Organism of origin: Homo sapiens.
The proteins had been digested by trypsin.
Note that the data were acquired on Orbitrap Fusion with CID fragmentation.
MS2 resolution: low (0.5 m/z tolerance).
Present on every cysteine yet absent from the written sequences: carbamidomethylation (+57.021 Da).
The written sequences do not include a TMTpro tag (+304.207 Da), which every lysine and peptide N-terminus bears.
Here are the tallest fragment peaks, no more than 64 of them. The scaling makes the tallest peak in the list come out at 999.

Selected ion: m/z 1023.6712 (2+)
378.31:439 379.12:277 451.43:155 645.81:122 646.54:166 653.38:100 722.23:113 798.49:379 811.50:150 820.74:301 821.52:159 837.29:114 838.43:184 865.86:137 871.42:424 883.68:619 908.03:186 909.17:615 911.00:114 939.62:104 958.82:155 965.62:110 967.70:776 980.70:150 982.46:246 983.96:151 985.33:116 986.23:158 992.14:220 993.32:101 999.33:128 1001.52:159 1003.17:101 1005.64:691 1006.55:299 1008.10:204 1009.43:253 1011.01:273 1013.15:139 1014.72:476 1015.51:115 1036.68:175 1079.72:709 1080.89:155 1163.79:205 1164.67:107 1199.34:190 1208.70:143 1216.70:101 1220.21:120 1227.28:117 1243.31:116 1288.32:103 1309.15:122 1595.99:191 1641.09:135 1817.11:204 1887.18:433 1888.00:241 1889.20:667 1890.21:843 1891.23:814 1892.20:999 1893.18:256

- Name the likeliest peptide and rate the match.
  {"TKEPVKK": "very high, 99%"}

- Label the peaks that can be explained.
  451.43 y1 +K, 883.68 y2 +K, 1079.72 y4 +PV, 1208.70 y5 +E, 1641.09 y6 +K, 967.70 b3 +TKE, 1163.79 b5 +PV, 1595.99 b6 +K, 798.49 b6++, 965.62 y3-NH3, 378.31 a1, 939.62 a3, 1036.68 a4, 1014.72 precursor-H2O++, 1080.89 y4 iso1, 1164.67 b5 iso1